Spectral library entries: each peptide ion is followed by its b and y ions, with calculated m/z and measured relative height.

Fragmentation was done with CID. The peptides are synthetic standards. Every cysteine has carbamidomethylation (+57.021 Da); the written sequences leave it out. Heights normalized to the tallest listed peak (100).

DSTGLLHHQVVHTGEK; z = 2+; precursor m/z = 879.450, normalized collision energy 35
> 333.177 7 <y_3>
> 434.225 17 <y_4>
> 474.219 5 <b_5>
> 517.773 5 <y_9^2>
> 571.283 28 <y_5>
> 586.302 12 <y_10^2>
> 587.304 5 <b_6>
> 642.844 11 <y_11^2>
> 662.841 9 <b_12^2>
> 670.352 24 <y_6>
> 699.386 5 <y_12^2>
> 713.365 4 <b_13^2>
> 724.362 33 <b_7>
> 727.897 19 <y_13^2>
> 741.876 7 <b_14^2>
> 769.420 20 <y_7>
> 778.421 13 <y_14^2>
> 806.397 65 <b_15^2>
> 821.937 100 <y_15^2>
> 861.421 83 <b_8>
> 897.479 15 <y_8>
> 989.480 17 <b_9>
> 1034.538 61 <y_9>
> 1088.548 29 <b_10>
> 1171.597 40 <y_10>
> 1187.617 51 <b_11>
> 1284.681 11 <y_11>
> 1324.676 20 <b_12>
> 1425.723 5 <b_13>
> 1482.745 1 <b_14>
> 1611.787 1 <b_15>

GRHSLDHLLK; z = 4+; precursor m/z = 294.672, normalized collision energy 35
> 147.113 35 <y_1>
> 176.098 57 <b_3^2>
> 187.144 100 <y_3^2>
> 214.130 13 <b_2>
> 219.614 9 <b_4^2>
> 255.674 30 <y_4^2>
> 260.197 83 <y_2>
> 268.468 74 <b_7^3>
> 276.156 39 <b_5^2>
> 306.163 4 <b_8^3>
> 313.187 35 <y_5^2>
> 321.519 17 <y_8^3>
> 333.670 35 <b_6^2>
> 343.858 48 <b_9^3>
> 351.189 22 <b_3>
> 369.729 35 <y_6^2>
> 373.281 57 <y_3>
> 402.199 91 <b_7^2>
> 413.245 78 <y_7^2>
> 458.741 26 <b_8^2>

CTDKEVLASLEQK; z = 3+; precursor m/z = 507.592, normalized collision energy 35
> 275.171 10 <y_2>
> 302.669 5 <y_5^2>
> 338.187 20 <y_6^2>
> 367.163 30 <b_6^2>
> 377.113 15 <b_3>
> 394.729 30 <y_7^2>
> 404.214 25 <y_3>
> 423.705 65 <b_7^2>
> 459.223 70 <b_8^2>
> 517.298 35 <y_4>
> 559.282 10 <b_10^2>
> 604.330 100 <y_5>
> 623.803 10 <b_11^2>
> 630.346 15 <y_11^2>
> 634.250 15 <b_5>
> 675.367 100 <y_6>
> 687.832 15 <b_12^2>
> 733.319 65 <b_6>
> 788.451 20 <y_7>
> 846.403 25 <b_7>
> 917.440 10 <b_8>

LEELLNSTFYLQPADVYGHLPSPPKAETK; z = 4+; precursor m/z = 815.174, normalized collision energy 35
> 243.134 2 <b_2>
> 372.177 3 <b_3>
> 485.261 5 <b_4>
> 570.633 2 <y_16^3>
> 576.335 1 <y_5>
> 598.345 6 <b_5>
> 602.838 18 <y_11^2>
> 631.349 1 <y_12^2>
> 645.671 4 <y_18^3>
> 673.388 1 <y_6>
> 683.365 3 <y_19^3>
> 712.388 5 <b_6>
> 737.720 7 <y_20^3>
> 762.414 30 <y_14^2>
> 770.441 2 <y_7>
> 786.742 13 <y_21^3>
> 799.420 4 <b_7>
> 820.425 2 <y_22^3>
> 849.436 8 <y_23^3>
> 855.446 5 <y_16^2>
> 887.450 26 <y_24^3>
> 900.467 3 <b_8>
> 903.973 100 <y_17^2>
> 925.145 27 <y_25^3>
> 937.485 2 <b_25^3>
> 954.525 5 <y_9>
> 962.839 12 <y_26^3>
> 968.002 16 <y_18^2>
> 1004.178 1 <b_27^3>
> 1005.854 30 <y_27^3>
> 1024.544 14 <y_19^2>
> 1037.861 2 <b_28^3>
> 1047.536 3 <b_9>
> 1048.868 5 <y_28^3>
> 1106.076 10 <y_20^2>
> 1179.610 4 <y_21^2>
> 1210.599 5 <b_10>
> 1230.134 2 <y_22^2>
> 1323.683 1 <b_11>
> 1451.742 2 <b_12>

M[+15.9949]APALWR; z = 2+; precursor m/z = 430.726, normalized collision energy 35
> 175.119 2 <y_1>
> 219.080 27 <b_2>
> 321.690 21 <y_5^2>
> 361.198 6 <y_2>
> 387.170 2 <b_4>
> 474.282 3 <y_3>
> 500.254 4 <b_5>
> 545.319 3 <y_4>
> 642.372 100 <y_5>
> 686.333 2 <b_6>
> 713.409 2 <y_6>

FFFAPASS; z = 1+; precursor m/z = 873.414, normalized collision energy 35
> 295.144 10 <b_2>
> 361.172 100 <y_4>
> 432.209 21 <y_5>
> 442.213 13 <b_3>
> 513.250 19 <b_4>
> 579.277 14 <y_6>
> 610.302 6 <b_5>
> 681.340 34 <b_6>
> 768.372 60 <b_7>